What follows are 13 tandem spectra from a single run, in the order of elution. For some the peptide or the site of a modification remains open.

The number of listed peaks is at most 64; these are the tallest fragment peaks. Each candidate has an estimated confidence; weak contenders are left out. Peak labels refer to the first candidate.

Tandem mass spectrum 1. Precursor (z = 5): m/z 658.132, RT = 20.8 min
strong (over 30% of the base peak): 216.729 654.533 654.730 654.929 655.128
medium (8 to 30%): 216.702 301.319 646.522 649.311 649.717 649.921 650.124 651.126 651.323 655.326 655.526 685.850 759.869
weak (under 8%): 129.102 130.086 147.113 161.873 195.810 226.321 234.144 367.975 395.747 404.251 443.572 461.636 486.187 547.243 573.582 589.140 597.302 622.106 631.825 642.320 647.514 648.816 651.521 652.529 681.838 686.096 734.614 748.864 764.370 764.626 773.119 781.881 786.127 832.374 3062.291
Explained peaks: no assignments
Leading candidate: not identified

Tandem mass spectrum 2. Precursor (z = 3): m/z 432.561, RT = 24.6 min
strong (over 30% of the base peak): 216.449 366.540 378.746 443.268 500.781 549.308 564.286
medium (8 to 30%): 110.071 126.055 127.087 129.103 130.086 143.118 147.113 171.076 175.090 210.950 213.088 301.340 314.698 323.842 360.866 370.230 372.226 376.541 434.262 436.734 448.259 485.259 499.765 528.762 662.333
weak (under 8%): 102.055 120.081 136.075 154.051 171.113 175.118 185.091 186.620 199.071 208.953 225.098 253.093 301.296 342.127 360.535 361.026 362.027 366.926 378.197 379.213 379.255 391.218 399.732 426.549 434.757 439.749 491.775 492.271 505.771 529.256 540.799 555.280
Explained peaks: 147.113 = y1 +K, 378.746 = y6²⁺, 443.268 = y7²⁺ +E, 500.781 = y8²⁺ +D, 549.308 = y9²⁺ +P, 366.540 = y9³⁺, 199.071 = b2 +[Gln->pyro-Glu]-QS, 129.103 = y1-H2O, 130.086 = y1-NH3, 186.620 = y3-H2O²⁺, 370.230 = y6-NH3²⁺, 434.262 = y7-H2O²⁺, 434.757 = y7-NH3²⁺, 491.775 = y8-H2O²⁺, 492.271 = y8-NH3²⁺, 540.799 = y9-NH3²⁺, 171.076 = a2, 342.127 = internal PDE, 102.055 = imm(E)
Leading candidate: [Gln->pyro-Glu]-QSPDEPLRSRK
Certainty: 80%

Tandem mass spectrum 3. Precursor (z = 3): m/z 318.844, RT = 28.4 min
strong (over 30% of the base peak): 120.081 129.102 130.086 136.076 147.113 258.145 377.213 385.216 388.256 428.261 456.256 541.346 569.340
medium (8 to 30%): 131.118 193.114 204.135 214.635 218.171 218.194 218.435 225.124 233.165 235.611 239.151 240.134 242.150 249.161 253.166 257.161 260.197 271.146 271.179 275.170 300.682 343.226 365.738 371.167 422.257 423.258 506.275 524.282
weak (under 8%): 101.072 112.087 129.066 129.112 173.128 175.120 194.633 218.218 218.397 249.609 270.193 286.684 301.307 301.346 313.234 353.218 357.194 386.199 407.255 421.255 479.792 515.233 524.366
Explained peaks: no assignments
Leading candidate: no confident match

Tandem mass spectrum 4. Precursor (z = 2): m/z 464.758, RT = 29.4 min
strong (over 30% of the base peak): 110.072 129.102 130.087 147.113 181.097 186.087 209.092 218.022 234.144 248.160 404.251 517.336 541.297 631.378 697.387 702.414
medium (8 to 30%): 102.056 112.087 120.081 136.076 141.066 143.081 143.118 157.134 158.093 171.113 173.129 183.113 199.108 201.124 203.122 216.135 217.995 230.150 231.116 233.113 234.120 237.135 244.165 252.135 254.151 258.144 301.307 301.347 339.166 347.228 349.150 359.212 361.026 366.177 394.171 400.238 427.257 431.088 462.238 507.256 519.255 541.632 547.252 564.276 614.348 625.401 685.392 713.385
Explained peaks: 147.113 = y1 +K, 248.160 = y2 +T, 347.228 = y3 +V, 404.251 = y4 +G, 517.336 = y5 +I, 631.378 = y6 +N, 702.414 = y7 +A, 400.238 = y8²⁺ +P, 129.102 = y1-H2O, 130.087 = y1-NH3, 230.150 = y2-H2O, 614.348 = y6-NH3, 685.392 = y7-NH3, 209.092 = b2-H2O, 394.171 = b4-H2O, 507.256 = b5-H2O, 564.276 = b6-H2O, 102.056 = a1, 199.108 = a2, 143.118 = internal IG-CO, 158.093 = internal AN-CO, 171.113 = internal IG, 173.129 = internal VT-CO, 183.113 = internal VT-H2O, 186.087 = internal AN, 201.124 = internal VT, 258.144 = internal GVT
Leading candidate: EPANIGVTK
Certainty: 99%
Modified residues: none
From protein: Tubulin polymerization-promoting protein family member 3 (Tppp3, Q9CRB6)
Order taken from the database: none

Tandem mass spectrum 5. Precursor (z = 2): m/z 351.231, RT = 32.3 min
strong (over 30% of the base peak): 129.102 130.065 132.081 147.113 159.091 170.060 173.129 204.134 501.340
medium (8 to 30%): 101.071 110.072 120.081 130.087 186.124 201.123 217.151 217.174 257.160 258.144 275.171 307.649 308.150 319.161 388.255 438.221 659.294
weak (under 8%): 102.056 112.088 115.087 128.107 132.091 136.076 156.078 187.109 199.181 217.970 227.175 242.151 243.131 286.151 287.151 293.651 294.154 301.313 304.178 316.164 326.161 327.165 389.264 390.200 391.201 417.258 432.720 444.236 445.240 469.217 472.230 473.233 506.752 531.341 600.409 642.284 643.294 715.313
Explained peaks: 147.113 = y1 +K, 388.255 = y4 +AGL, 501.340 = y5 +L, 600.409 = y6 +V, 201.123 = b2 +TV, 129.102 = y1-H2O, 130.087 = y1-NH3, 173.129 = a2, 242.151 = internal LAG
Leading candidate: TVLAGLK
Certainty: 50%
Runners-up: TVLALGK - 5%

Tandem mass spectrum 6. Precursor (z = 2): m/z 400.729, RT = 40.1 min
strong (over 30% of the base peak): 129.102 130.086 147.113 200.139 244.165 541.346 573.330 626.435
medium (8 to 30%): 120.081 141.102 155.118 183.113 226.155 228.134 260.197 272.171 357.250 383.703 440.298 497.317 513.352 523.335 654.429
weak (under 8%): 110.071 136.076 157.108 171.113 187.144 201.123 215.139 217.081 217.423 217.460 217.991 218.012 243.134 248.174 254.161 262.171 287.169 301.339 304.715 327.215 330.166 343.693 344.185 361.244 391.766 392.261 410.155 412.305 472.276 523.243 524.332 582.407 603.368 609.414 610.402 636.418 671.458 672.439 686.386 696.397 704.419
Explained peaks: 147.113 = y1 +K, 244.165 = y2 +P, 357.250 = y3 +I, 472.276 = y4 +D, 573.330 = y5 +T, 287.169 = y5²⁺, 228.134 = b2 +NI, 129.102 = y1-H2O, 130.086 = y1-NH3, 226.155 = y2-H2O, 200.139 = a2, 187.144 = internal IT-CO, 215.139 = internal IT, 217.081 = internal TD, 330.166 = internal ITD
Leading candidate: NITDIPK
Certainty: 65%

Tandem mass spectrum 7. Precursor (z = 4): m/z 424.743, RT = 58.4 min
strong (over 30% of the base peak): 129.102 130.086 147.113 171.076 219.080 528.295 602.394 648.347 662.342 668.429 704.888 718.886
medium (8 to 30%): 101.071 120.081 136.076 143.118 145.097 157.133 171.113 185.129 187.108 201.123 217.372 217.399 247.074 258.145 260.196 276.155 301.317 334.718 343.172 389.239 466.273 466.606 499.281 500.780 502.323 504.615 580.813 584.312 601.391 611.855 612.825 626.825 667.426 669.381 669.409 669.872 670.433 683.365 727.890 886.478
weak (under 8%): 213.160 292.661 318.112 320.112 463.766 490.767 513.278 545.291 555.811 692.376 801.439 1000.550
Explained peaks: 147.113 = y1 +K, 260.196 = y2 +L, 886.478 = y7, 466.273 = y11³⁺, 504.615 = y12³⁺ +D, 528.295 = y13³⁺ +A, 185.129 = b2 +LA, 718.886 = b12²⁺, 129.102 = y1-H2O, 130.086 = y1-NH3, 611.855 = y10-H2O²⁺, 157.133 = a2, 258.145 = internal LSG, 343.172 = internal ADR, 513.278 = internal DRIQ, 101.071 = imm(Q), 136.076 = imm(Y), 466.606 = y11³⁺ iso1
Leading candidate: LADRIQLSGRYYLK
Certainty: 90%
Modified residues: none
From protein: Rap guanine nucleotide exchange factor 2 (Rapgef2, Q8CHG7)
Order taken from the database: R4-L7, S8-Y12

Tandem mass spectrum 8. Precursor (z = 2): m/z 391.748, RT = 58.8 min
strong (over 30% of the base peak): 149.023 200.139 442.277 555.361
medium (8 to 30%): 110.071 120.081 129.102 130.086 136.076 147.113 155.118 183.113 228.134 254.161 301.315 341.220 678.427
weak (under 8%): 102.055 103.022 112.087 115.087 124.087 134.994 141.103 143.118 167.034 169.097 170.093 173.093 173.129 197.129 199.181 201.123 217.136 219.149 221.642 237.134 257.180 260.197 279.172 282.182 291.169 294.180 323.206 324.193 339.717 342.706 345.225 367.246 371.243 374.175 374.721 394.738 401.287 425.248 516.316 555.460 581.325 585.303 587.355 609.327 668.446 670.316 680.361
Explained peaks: no assignments
Leading candidate: no reliable match

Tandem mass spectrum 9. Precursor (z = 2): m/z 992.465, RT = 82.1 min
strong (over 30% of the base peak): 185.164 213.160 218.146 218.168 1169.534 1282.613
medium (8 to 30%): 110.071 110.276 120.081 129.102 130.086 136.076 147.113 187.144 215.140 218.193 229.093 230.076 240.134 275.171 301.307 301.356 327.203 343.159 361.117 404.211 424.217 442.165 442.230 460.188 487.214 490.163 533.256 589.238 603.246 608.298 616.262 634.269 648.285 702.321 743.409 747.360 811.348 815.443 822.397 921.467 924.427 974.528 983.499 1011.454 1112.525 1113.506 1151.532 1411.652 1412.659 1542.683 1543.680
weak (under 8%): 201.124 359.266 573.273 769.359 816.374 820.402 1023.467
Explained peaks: no assignments
Leading candidate: unidentified

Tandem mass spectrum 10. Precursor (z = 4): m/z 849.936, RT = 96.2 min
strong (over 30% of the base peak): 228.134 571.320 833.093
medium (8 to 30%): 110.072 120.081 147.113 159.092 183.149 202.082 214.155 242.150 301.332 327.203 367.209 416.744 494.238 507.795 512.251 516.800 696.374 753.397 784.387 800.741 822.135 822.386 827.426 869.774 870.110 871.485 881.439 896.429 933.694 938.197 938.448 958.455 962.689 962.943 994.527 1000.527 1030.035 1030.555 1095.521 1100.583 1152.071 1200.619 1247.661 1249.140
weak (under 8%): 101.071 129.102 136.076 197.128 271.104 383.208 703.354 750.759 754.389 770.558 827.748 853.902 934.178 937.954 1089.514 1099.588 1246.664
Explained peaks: no assignments
Leading candidate: unidentified

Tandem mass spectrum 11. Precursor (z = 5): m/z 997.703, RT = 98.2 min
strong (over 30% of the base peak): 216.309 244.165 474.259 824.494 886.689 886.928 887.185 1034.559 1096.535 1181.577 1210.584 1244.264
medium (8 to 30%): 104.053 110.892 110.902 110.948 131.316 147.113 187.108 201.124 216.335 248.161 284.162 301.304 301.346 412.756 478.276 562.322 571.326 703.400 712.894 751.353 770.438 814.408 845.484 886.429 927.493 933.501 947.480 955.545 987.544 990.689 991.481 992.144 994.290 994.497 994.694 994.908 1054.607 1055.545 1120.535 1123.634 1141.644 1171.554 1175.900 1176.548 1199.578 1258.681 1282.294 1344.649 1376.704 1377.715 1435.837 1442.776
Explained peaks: no assignments
Leading candidate: no confident match

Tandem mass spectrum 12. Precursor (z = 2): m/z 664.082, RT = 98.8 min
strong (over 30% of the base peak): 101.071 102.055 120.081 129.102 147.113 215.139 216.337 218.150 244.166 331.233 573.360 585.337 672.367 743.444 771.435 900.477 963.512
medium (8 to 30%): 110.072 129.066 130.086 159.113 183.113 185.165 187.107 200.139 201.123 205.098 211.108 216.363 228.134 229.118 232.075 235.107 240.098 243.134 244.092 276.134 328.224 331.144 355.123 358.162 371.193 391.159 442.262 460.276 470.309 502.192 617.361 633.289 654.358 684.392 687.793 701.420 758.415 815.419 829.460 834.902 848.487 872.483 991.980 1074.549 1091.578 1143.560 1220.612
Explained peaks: no assignments
Leading candidate: unknown
Seems to contain ions of: SRLLDSVEQDFQLEIAK [z=3] - 147.113 = y1, 218.150 = y2, 331.233 = y3, 460.276 = y4, 470.309 = b4, 573.360 = y5, 585.337 = b5, 672.367 = b6, 701.420 = y6, 771.435 = b7, 848.487 = y7, 900.477 = b8, 963.512 = y8, 1091.578 = y9, 1143.560 = b10, 1220.612 = y10

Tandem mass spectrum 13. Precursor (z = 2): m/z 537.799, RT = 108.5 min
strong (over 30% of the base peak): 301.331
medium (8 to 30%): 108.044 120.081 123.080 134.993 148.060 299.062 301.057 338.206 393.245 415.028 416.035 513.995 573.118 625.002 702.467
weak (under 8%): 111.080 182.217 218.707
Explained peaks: no assignments
Leading candidate: no confident match

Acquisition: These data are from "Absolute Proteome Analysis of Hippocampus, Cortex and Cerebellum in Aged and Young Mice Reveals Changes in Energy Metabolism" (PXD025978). Sample species: Mus musculus. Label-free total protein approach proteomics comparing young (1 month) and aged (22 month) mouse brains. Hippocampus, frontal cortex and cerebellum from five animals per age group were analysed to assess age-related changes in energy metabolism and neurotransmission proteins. Conditions of this sample: strain: C57BL/10J; extract: SDS lysate, MED FASP LysC and trypsin digest. The digest was prepared with trypsin. The spectra come from Q Exactive HF, and fragmentation was by HCD.